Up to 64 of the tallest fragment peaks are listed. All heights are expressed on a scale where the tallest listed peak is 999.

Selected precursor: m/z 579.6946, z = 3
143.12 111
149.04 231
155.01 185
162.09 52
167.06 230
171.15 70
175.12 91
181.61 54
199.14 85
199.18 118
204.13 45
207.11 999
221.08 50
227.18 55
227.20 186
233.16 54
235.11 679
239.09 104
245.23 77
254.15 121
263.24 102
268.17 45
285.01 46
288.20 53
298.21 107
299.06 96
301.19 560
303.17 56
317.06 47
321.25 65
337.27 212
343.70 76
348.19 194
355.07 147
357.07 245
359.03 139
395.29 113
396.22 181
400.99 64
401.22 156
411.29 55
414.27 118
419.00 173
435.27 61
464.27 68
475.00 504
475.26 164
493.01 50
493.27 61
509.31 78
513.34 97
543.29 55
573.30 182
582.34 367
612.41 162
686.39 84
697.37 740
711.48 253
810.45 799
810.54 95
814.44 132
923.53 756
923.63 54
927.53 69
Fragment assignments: 204.13 is y2+ +GK, 301.19 is y3+ +P, 414.27 is y4+ +L, 513.34 is y5+ +V, 612.41 is y6+ +V, 711.48 is y7+ +V, 810.54 is y8+ +V, 923.63 is y9+ +L, 573.30 is b5+, 686.39 is b6+ +L, 814.44 is b7+ +Q, 927.53 is b8+ +L, 254.15 is b2-H2O+, 401.22 is b3-H2O+, 143.12 is a1+
Likeliest peptide: [+57.0215]-ITFPGLQLVVVVLPGK [medium, 75%]
Observed mass: 1736.062 Da

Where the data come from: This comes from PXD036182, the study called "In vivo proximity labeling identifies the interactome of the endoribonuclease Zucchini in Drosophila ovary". Sample origin: Drosophila melanogaster. Recorded for this sample: material: ovary; genotype: transgenic Zucchini-TurboID; treatment: bait: Zucchini-TurboID; extract: streptavidin-enriched biotinylated peptides. Digestion protease: trypsin. Instrument used: Orbitrap Eclipse. Fragmentation used: HCD.